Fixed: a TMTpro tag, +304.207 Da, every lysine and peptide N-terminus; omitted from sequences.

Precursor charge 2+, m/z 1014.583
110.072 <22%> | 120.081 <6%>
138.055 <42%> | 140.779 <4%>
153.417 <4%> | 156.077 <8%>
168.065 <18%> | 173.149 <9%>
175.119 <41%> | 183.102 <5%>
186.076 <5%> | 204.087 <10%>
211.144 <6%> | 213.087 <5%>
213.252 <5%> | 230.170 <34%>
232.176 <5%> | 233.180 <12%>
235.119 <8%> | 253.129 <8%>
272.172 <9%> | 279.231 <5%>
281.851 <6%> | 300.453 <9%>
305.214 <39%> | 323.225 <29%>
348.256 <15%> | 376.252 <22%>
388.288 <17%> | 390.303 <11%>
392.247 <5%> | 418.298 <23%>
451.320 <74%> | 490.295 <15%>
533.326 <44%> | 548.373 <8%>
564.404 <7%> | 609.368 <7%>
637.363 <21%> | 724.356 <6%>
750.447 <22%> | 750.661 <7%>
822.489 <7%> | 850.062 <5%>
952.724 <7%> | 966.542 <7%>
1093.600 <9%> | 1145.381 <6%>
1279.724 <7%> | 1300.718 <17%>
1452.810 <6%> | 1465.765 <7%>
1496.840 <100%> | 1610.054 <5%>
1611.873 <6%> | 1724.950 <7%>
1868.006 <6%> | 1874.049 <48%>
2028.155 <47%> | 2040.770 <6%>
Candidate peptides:
#1 ANFLSQQLEEIK - 0.99
Theoretical neutral mass: 2027.1548 Da
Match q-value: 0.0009
Source protein: Filamin-A-interacting protein 1 (FILIP1, Q7Z7B0)
Position in protein: 674-685
Taxon: Homo sapiens
Precursor neutral mass: 2027.151 Da
Residues whose order the peaks leave open: S5-Q7
Interpreted peaks: 451.320 y1, 564.404 y2, 822.489 y4, 376.252 b1, 490.295 b2, 637.363 b3, 750.447 b4, 1093.600 b7, 348.256 a1, 609.368 a3, 2028.155 precursor, 120.081 immonium F, 305.214 whole tag

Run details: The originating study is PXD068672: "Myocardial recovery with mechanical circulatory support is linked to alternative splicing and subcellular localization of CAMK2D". Sample origin: Homo sapiens. Sample details: material: left ventricular myocardium. Digest: trypsin. These spectra were measured on Q Exactive HF-X. Fragments with a clear isotope pattern were recalculated as singly charged ions.